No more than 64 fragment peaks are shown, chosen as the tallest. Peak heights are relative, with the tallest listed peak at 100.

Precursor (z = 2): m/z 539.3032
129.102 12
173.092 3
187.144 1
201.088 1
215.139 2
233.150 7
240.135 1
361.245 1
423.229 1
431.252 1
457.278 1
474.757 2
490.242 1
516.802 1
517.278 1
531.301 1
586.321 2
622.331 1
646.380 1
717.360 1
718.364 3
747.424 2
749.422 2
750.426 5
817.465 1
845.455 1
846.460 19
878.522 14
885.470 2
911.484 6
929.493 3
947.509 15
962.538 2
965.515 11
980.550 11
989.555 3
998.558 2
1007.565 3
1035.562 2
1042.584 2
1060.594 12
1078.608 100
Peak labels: y2 +TI = 233.150, y3 +K = 361.245, y6 +KEM = 749.422, b2 +AE = 201.088, b4 +KK = 457.278, b5 +E = 586.321, b6 +M = 717.360, b7 +K = 845.455, b7^2 = 423.229, y2-18 = 215.139, a2 = 173.092, a7 = 817.465
Putative peptide: AEKKEMKTI
Confidence: 0.90
Theoretical neutral mass: 1076.5900 Da; Precursor error: +1.7 ppm; Intensity explained: 9%; Bond coverage: 6 of 8; Precursor neutral mass: 1076.592 Da; Order not shown by the fragments: A1-E2, T8-I9

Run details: Origin (species): Homo sapiens. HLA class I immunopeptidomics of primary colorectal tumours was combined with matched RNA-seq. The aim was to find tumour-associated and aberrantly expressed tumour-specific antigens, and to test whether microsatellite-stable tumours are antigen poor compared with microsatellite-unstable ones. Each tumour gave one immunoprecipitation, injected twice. No protease step here; the peptides were measured undigested. The instrument used was Orbitrap Ascend.